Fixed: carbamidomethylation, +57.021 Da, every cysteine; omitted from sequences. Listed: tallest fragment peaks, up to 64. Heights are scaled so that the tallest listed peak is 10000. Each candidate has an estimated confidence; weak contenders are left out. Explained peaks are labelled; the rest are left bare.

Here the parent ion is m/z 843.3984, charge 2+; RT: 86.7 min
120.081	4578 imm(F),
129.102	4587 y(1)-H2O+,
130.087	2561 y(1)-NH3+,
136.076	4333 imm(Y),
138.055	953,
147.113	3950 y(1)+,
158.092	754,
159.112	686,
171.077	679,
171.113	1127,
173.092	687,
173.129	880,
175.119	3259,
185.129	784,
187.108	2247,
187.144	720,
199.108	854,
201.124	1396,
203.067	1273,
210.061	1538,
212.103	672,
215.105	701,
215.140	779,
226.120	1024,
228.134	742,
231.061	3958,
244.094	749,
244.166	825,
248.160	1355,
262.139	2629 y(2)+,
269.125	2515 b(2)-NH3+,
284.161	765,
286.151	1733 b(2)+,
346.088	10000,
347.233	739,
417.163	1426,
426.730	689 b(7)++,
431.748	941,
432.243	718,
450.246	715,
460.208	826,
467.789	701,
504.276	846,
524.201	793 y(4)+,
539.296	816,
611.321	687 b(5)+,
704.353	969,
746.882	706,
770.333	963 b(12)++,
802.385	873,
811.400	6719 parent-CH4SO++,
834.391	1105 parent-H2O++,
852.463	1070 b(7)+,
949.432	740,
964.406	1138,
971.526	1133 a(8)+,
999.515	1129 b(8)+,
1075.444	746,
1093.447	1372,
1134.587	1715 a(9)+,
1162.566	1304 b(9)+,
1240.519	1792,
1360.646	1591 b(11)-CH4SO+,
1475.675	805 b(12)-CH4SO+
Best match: ERPEVIQFYM(+15.99)DDK
Confidence: confident
Close rivals: nothing close
Mods: oxidation on M10
Molecular formula: C74H112N18O25S
Theoretical neutral mass: 1684.7767 Da
Share of listed intensity explained: 46%
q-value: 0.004
Source protein: Laminin-like protein epi-1 (epi-1, Q21313)
Protein positions: 1321-1333

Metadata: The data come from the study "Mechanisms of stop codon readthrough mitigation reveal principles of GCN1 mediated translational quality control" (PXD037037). The study covers Caenorhabditis elegans and Homo sapiens. Digestion: trypsin. Instrument: Q Exactive HF (fragmentation by HCD).